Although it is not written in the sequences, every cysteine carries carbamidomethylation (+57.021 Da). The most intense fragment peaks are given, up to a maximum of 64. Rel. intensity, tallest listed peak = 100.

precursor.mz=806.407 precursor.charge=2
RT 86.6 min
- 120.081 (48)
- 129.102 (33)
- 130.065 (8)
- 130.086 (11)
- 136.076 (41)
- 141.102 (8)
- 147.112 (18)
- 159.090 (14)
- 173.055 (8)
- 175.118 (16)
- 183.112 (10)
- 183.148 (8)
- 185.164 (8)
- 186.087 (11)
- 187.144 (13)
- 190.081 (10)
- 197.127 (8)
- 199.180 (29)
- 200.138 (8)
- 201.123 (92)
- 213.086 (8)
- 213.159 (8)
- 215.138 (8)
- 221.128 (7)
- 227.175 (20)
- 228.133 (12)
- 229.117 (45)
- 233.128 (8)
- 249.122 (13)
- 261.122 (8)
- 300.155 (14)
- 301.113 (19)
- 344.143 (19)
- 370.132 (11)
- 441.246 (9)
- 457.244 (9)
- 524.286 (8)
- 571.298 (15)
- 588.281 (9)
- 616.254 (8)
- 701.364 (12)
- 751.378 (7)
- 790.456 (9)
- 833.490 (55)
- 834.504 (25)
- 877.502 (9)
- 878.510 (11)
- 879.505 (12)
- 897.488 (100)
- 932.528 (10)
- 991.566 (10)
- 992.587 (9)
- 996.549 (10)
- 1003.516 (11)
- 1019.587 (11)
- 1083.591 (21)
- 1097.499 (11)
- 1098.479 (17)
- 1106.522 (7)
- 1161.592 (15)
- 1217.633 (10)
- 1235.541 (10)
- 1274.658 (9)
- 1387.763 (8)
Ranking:
  DIDGQSVPVLM(ox)FFK (confidence 0.99)
Mods: oxidation on M11 | Formula: C74H114N16O22S | Theoretical neutral mass: 1610.8014 Da | Bond coverage: 9 of 13 | Protein match: Translationally-controlled tumor protein homolog (100118434, A0A7M7H9E7) | Residues: 151-164 | Taxon: Nasonia vitripennis | Neutral mass: 1610.799 Da
Assigned peaks: 120.081 is imm. F | 129.102 is y1-H2O | 130.086 is y1-NH3 | 147.112 is y1 | 201.123 is a2 | 229.117 is b2 | 301.113 is internal DGQ | 344.143 is b3 | 441.246 is y3 | 457.244 is internal PVLM(ox) | 524.286 is y4-CH4SO | 588.281 is y4 | 616.254 is b6 | 701.364 is y5 | 751.378 is internal PVLM(ox)FF | 833.490 is y7-CH4SO | 897.488 is y7 | 996.549 is y8 | 1019.587 is y9-CH4SO | 1083.591 is y9

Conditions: Sampled organism(s): Nasonia vitripennis. Digestion was done with trypsin. Data acquired on Q Exactive HF.